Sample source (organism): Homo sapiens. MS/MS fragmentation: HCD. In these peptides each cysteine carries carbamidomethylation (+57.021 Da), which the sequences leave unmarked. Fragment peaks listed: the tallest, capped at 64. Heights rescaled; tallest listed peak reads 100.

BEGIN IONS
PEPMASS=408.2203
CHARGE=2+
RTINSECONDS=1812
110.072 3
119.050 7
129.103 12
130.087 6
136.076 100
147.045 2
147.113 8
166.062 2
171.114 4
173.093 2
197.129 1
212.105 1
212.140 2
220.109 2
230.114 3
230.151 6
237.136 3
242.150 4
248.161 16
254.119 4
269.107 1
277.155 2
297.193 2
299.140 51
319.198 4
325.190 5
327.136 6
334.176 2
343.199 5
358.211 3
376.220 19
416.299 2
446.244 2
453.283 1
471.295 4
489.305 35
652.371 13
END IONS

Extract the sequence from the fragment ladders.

The 2+ precursor at m/z 408.2203 corresponds to a neutral mass of 814.426 Da.

In the y series, reading runs from the C-terminus and begins at water plus a proton (19.018):
y1 147.113: +128.095 = K
y2 248.161: +101.048 = T
y3 319.198: +71.037 = A
y4 376.220: +57.022 = G
y5 489.305: +113.085 = L/I
y6 652.371: +163.066 = Y
Interval from the last y ion to the full peptide (MH+): 163.06 = Y

matched_peptide = YYLGATK; calculated_mass = 814.423 Da. Telling L from I takes more than these masses.

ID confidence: confident, 99%
Identified fragments:
  136.076 imm(Y)
  299.140 a2
  489.305 y5
  376.220 y4
  248.161 y2
  652.371 y6
  129.103 y1-H2O
  147.113 y1
  130.087 y1-NH3
  230.151 y2-H2O
  327.136 b2
  343.199 internal LGAT
  242.150 internal LGA
  319.198 y3
  471.295 y5-H2O
  171.114 internal LG
  230.114 internal GAT
  358.211 y4-H2O
  334.176 internal YLG
  173.093 internal AT
  277.155 internal YL
  212.105 internal GAT-H2O